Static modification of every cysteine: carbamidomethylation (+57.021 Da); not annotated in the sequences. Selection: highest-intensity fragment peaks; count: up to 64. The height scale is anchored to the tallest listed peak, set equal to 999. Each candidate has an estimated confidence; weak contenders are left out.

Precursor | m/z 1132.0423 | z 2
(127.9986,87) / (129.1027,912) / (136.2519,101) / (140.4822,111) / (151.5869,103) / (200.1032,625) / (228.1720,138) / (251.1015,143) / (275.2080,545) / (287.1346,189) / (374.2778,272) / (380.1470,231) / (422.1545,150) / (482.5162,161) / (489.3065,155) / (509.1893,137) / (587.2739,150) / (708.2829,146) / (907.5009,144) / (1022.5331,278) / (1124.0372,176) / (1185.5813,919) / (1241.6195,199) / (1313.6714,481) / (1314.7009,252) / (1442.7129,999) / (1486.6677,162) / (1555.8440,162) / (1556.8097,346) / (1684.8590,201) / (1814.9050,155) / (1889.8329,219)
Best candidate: AQSYEEIEKYDEAFADVKK (99%)
Modified residues: none
Formula: C101H151N23O36
Intensity explained: 76%
Bond coverage: 12 of 18
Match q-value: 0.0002
Precursor neutral mass: 2262.070 Da
Order not fixed by the main ion series: A1-Q2, Y4-E5, E12-A15
Labelled peaks:
m/z 129.1027: y1-H2O
m/z 200.1032: b2
m/z 228.1720: int(VK)
m/z 251.1015: int(SY)
m/z 275.2080: y2
m/z 287.1346: b3
m/z 374.2778: y3
m/z 380.1470: int(SYE)
m/z 422.1545: int(YEE)
m/z 489.3065: y4
m/z 509.1893: int(SYEE)
m/z 708.2829: b6
m/z 907.5009: y8
m/z 1022.5331: y9
m/z 1185.5813: y10
m/z 1313.6714: y11
m/z 1442.7129: y12
m/z 1684.8590: y14
m/z 1889.8329: b16

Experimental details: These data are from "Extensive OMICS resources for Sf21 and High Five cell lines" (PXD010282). The study's record names Spodoptera frugiperda and Trichoplusia ni. The sample: strain: High Five; material: cells; extract: tryptic peptides, high pH reversed-phase prefractionated; method: MaxQuant Andromeda peak list, HCD FTMS. The digestion used trypsin. Note that fragments of known charge are reported as if singly charged.